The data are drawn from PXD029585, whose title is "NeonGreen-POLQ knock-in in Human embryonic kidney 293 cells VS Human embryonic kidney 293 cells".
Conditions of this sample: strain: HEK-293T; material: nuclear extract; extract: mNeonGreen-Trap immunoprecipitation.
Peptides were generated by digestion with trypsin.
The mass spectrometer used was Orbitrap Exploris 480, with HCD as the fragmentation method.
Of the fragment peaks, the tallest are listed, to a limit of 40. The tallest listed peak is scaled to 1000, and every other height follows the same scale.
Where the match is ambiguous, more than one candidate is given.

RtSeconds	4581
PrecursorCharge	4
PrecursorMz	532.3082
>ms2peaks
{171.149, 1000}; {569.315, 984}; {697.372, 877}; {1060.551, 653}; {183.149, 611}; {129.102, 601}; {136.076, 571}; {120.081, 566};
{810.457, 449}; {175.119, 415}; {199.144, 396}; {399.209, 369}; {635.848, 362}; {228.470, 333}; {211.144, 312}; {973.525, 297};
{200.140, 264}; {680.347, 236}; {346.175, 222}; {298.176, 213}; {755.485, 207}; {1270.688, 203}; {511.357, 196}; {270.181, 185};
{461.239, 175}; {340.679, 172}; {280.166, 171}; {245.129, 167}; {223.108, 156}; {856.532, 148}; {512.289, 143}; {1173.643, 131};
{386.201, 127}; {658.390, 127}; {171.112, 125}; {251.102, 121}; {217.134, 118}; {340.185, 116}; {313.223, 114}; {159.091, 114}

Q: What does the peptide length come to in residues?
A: Residues: 19.

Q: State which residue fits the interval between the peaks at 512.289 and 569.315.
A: The difference is 57.026, which corresponds to glycine (G), residue mass 57.021.

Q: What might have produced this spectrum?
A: VVAKLPFTPLSYIQGLSHR
Estimated confidence: very strong, 99%
Other possibilities: none found

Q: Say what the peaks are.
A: 175.12 is y1, 399.21 is y3, 512.29 is y4, 569.32 is y5, 697.37 is y6, 810.46 is y7, 973.53 is y8, 1060.55 is y9, 1173.64 is y10, 1270.69 is y11, 635.85 is y11(2+), 199.14 is b2, 270.18 is b3, 511.36 is b5, 755.49 is b7, 856.53 is b8, 680.35 is y6-NH3, 340.19 is y6-H2O(2+), 340.68 is y6-NH3(2+), 171.15 is a2, 171.11 is internal-VA, 183.15 is internal-LP-CO, 200.14 is internal-AK, 211.14 is internal-LP, 217.13 is internal-PF-CO, 223.11 is internal-SY-CO, 245.13 is internal-PF, 251.10 is internal-SY, 280.17 is internal-PLS-H2O, 298.18 is internal-PLS, 313.22 is internal-AKL, 346.18 is internal-PFT, 386.20 is internal-QGLS, 461.24 is internal-PLSY, 120.08 is F immonium, 136.08 is Y immonium

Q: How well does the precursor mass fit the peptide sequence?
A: The deviation from the calculated m/z of 532.3085 is -0.5 ppm.

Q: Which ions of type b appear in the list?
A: b2, b3, b5, b7 and b8.

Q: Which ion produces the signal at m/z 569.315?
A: m/z 569.315 is y5: the last 5 residues (GLSHR), charge 1+.

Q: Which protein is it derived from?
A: Calcium load-activated calcium channel (TMCO1, Q9UM00), residues 164 to 182.